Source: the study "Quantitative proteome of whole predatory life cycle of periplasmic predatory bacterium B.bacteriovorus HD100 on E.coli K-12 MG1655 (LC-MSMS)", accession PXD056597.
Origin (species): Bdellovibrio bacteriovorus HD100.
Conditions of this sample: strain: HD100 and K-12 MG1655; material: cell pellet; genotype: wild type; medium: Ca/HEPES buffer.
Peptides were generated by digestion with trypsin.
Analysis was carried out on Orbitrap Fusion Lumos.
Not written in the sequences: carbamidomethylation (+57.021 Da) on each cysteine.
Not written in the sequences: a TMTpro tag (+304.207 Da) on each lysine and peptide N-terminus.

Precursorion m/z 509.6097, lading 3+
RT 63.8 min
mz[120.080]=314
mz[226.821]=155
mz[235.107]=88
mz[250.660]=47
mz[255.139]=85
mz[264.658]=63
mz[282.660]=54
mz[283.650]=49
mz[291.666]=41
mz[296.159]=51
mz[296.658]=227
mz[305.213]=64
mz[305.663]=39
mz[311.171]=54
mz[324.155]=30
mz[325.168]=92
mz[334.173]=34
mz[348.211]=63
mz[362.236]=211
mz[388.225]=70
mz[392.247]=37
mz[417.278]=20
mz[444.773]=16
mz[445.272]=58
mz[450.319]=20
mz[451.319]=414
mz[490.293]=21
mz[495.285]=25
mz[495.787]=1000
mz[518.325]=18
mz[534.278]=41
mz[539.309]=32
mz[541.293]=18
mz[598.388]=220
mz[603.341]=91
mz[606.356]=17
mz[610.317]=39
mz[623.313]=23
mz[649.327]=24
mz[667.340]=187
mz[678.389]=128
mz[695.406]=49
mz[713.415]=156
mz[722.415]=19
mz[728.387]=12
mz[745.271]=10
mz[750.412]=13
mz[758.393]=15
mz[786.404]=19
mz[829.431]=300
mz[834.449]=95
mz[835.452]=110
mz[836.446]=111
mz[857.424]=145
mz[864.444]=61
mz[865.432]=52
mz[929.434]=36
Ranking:
1. GM(ox)TGFDFK (prob. 99%)
Chemical formula: C57[13C]14H109N11[15N]4O19S
Calculated monoisotopic mass: 1525.8096 Da
Mass error: -1.5 ppm
Bond coverage: 6 of 7
Protein match: Large ribosomal subunit protein uL2 (rplB, Q6MJ17)
Position in protein: 15-22
Measured neutral mass: 1525.807 Da
Residues whose order the peaks leave open: M2-T3
Peak assignments: [(451.319, "y1"), (120.080, "F immonium"), (598.388, "y2"), (362.236, "b1"), (667.340, "b4"), (713.415, "y3"), (603.341, "b4-CH4SO"), (305.213, "tag ion"), (445.272, "b2-CH4SO"), (865.432, "b6-CH4SO"), (695.406, "y3-H2O"), (610.317, "b3"), (929.434, "b6"), (649.327, "b4-H2O"), (750.412, "b5-CH4SO")]